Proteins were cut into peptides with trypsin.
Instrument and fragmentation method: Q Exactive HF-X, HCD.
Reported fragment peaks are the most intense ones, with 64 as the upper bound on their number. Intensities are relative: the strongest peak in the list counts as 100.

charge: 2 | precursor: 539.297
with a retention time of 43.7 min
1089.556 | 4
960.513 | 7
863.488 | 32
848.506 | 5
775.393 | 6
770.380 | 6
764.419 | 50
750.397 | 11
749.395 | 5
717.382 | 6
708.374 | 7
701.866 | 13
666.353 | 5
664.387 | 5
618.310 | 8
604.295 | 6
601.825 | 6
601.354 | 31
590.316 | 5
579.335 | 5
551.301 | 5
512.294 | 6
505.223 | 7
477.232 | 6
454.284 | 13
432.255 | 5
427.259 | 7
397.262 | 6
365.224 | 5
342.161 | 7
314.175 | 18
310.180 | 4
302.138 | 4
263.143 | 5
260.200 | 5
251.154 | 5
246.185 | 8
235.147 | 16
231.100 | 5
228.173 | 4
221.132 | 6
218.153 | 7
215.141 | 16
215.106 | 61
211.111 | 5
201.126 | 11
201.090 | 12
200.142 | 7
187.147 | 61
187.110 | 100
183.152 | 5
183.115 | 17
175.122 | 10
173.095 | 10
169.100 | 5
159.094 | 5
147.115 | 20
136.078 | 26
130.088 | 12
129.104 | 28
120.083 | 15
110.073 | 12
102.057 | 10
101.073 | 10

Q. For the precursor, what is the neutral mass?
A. Evaluating 2 × (m/z − 1.00728) gives 1076.579 Da.

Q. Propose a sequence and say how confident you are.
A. DVVYFGHLK
Confidence in the match: 0.99

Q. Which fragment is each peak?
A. 110.073 is Imm-H; 120.083 is Imm-F; 129.104 is y1-H2O; 130.088 is y1-NH3; 136.078 is Imm-Y; 147.115 is y1; 187.110 is a2; 215.106 is b2; 235.147 is int(VY-CO); 251.154 is int(HL); 260.200 is y2; 263.143 is int(VY); 314.175 is b3; 342.161 is int(FGH); 397.262 is y3; 454.284 is y4; 505.223 is int(YFGH); 601.354 is y5; 764.419 is y6; 863.488 is y7

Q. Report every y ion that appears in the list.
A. y1, y2, y3, y4, y5, y6 and y7.

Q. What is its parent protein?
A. TerD family protein (RAK27_13145, A0AAW9JVI9, Carnobacterium maltaromaticum), residues 71 to 79.

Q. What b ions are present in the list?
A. b2 and b3.